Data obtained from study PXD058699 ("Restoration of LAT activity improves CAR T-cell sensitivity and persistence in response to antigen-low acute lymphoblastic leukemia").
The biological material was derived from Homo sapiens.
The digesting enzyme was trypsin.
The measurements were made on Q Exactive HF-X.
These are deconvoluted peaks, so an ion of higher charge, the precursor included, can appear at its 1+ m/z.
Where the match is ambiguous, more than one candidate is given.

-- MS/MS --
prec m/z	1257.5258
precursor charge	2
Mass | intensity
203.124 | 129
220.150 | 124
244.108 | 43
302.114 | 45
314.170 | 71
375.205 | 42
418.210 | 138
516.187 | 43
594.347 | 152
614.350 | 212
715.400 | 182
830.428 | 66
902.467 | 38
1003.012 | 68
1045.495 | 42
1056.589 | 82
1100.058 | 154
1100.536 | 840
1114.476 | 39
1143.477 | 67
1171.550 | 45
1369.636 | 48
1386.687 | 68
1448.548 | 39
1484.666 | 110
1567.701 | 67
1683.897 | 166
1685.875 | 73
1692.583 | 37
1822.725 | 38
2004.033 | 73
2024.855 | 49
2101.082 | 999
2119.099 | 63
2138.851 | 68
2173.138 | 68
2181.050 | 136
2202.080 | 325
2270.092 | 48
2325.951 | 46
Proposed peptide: GR[+6.0201]PPPT[+79.9663]PLFGDDDDDDDIDWLG 0.90
Modified residues: a heavy SILAC label on R2 and phosphorylation on T6 | Monoisotopic mass: 2513.0367 Da | Precursor mass error: +0.1 ppm | Intensity explained: 13% | From protein: FK506-binding protein 15 (FKBP15, Q5T1M5) | Residues: 1198-1219 | Organism: Homo sapiens
Fragment ions: y3 (375.205), y16 (1822.725), b2 (220.150), b8 (902.467), b18 (2024.855), b20 (2325.951), b2-NH3 (203.124), b6-H3PO4 (594.347), b20-H3PO4++ (1114.476)